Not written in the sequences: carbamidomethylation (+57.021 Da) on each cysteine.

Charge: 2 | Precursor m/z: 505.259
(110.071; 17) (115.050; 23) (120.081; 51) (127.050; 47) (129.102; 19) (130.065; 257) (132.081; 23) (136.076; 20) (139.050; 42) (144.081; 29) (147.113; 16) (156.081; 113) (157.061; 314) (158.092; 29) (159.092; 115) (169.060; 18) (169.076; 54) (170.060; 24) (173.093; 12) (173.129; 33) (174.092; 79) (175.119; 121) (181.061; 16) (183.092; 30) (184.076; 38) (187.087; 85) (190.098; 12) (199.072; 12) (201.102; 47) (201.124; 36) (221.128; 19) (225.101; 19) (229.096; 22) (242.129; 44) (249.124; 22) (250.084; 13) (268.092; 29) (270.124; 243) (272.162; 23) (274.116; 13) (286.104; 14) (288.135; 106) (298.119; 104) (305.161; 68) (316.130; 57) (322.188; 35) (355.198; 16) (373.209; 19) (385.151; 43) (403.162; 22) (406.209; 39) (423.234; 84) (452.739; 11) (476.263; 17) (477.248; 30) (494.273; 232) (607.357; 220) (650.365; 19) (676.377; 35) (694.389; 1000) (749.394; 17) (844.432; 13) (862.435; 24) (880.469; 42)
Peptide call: (ac)-SWSLATFR, 0.85
Matched intensity: 59%
Bond coverage: 7 of 7
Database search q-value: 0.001
Residues the ladder does not order: none
Fragment assignments: immonium F = 120.081, y1-NH3 = 158.092, immonium W = 159.092, AT internal = 173.093, SL-CO internal = 173.129, y1 = 175.119, SL internal = 201.124, TF-CO internal = 221.128, TF internal = 249.124, SLA internal = 272.162, a2 = 288.135, b2-H2O = 298.119, y2-NH3 = 305.161, b2 = 316.130, y2 = 322.188, SLAT internal = 373.209, b3-H2O = 385.151, b3 = 403.162, y3-NH3 = 406.209, y3 = 423.234, y4-H2O = 476.263, y4-NH3 = 477.248, y4 = 494.273, y5 = 607.357, y6-H2O = 676.377, y6 = 694.389, y7 = 880.469

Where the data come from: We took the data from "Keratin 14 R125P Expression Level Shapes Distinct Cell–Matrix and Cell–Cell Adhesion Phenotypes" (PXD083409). Taxonomy: Homo sapiens. Sample conditions: material: integrin adhesion complexes from keratinocytes; time: 72 h culture; extract: DTBP-crosslinked integrin adhesion complex isolation, in-gel trypsin digestion. Protein cleavage by trypsin. The data come from Q Exactive HF.